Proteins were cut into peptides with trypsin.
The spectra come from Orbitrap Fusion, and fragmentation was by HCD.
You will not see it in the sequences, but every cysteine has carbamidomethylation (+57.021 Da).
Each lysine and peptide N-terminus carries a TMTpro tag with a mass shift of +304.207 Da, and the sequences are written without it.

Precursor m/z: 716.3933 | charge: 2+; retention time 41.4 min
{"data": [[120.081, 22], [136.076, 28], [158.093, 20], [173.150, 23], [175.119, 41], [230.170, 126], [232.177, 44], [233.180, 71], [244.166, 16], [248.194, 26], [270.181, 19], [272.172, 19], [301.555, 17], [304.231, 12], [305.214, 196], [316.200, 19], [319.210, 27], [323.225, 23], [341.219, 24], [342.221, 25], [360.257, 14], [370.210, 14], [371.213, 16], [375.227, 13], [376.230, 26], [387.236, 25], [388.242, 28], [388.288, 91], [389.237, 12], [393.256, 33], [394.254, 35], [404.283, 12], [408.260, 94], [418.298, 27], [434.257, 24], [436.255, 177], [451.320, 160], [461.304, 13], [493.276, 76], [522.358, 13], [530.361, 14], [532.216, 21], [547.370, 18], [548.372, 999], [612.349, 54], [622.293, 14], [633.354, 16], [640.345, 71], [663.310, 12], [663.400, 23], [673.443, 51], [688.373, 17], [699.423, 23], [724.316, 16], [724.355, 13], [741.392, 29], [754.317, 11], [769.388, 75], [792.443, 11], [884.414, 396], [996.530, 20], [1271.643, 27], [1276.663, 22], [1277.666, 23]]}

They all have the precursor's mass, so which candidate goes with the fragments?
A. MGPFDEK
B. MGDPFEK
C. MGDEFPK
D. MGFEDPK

Answer: D

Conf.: 0.99
Assigned peaks:
- immonium F, 120.081
- intact tag, 305.214
- a1, 408.260
- b1, 436.255
- y1, 451.320
- b2, 493.276
- y2-H2O, 530.361
- y2, 548.372
- a3, 612.349
- b3, 640.345
- y3, 663.400
- a4, 741.392
- b4, 769.388
- y4, 792.443
- b5, 884.414
- y6, 996.530